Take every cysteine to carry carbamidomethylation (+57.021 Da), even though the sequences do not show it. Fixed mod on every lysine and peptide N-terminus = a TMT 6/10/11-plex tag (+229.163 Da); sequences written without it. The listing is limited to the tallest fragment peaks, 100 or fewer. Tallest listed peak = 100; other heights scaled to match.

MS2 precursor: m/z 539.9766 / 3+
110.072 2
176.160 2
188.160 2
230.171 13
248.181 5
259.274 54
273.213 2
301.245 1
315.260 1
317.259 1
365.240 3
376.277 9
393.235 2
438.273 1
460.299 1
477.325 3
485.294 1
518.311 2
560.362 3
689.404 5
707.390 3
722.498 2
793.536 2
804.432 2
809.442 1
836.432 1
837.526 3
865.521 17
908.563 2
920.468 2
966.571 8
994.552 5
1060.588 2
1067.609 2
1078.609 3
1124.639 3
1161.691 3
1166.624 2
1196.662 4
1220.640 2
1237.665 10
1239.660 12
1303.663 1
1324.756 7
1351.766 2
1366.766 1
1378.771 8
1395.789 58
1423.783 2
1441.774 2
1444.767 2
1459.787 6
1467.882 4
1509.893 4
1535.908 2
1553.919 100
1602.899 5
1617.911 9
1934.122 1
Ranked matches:
#1 YKDEM(ox)TK, strong
Monoisotopic mass: 1616.9052 Da
Bonds covered: 4 of 6
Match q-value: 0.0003
Protein: Uncharacterized protein YceH (yceH, O34833)
Position in protein: 141-147
Precursor neutral mass: 1616.908 Da
Residues whose order the peaks leave open: K2-D3, E4-M5
Identified fragments:
- 230.171: intact tag
- 365.240: a(1)
- 376.277: y(1)
- 393.235: b(1)
- 460.299: y(2)-NH3
- 477.325: y(2)
- 560.362: y(3)-CH4SO
- 689.404: y(4)-CH4SO
- 722.498: a(2)
- 804.432: y(5)-CH4SO
- 837.526: a(3)
- 865.521: b(3)
- 1161.691: y(6)-CH4SO
- 1617.911: parent

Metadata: Species: Bacillus subtilis PY79. The sample: strain: PY79; material: mature spores; extract: high pH reversed-phase peptide fraction; fraction: 4. Proteins were cut into peptides with trypsin. Instrument of acquisition: Orbitrap Fusion.